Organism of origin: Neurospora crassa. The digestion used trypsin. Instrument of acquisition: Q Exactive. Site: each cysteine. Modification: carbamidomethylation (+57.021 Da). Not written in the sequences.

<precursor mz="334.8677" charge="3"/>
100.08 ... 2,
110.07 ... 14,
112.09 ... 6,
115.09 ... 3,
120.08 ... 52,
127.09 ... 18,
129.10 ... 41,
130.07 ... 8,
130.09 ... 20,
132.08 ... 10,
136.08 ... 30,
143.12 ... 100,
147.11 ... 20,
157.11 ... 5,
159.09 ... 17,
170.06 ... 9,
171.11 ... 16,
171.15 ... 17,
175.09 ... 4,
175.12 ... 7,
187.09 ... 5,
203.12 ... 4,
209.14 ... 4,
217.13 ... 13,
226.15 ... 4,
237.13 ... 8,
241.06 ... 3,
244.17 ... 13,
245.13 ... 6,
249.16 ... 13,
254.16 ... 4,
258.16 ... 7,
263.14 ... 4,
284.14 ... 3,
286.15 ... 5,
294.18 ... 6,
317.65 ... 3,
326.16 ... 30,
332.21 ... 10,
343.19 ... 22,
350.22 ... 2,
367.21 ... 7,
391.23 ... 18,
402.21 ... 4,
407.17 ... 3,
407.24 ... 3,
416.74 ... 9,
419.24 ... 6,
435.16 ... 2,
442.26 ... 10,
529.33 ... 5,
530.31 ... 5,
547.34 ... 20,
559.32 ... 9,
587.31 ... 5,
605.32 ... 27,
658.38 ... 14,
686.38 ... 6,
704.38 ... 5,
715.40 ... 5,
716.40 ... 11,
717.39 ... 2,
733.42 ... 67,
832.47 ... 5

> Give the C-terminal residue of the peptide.
Residue: lysine (K).

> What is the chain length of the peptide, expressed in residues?
A total of 8 residues.

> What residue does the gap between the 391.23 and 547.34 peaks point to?
Difference 156.11, in line with arginine (R) (residue mass 156.10).

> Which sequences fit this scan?
AVVWRPFK
Probability: 99%

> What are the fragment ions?
immonium R-NH3	112.09
immonium F	120.08
y1-H2O	129.10
y1-NH3	130.09
a2	143.12
y1	147.11
immonium W	159.09
b2	171.11
int PF-CO	217.13
int PF	245.13
int RP	254.16
int VW-CO	258.16
int VW	286.15
y2	294.18
int WR	343.19
y5^2	367.21
y3	391.23
y6^2	416.74
int VWR	442.26
y4-H2O	529.33
y4-NH3	530.31
y4	547.34
int WRPF	587.31
y5	733.42

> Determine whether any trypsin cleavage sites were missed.
None present.

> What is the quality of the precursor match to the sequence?
The calculated m/z comes out at 334.8676, for an error of +0.2 ppm.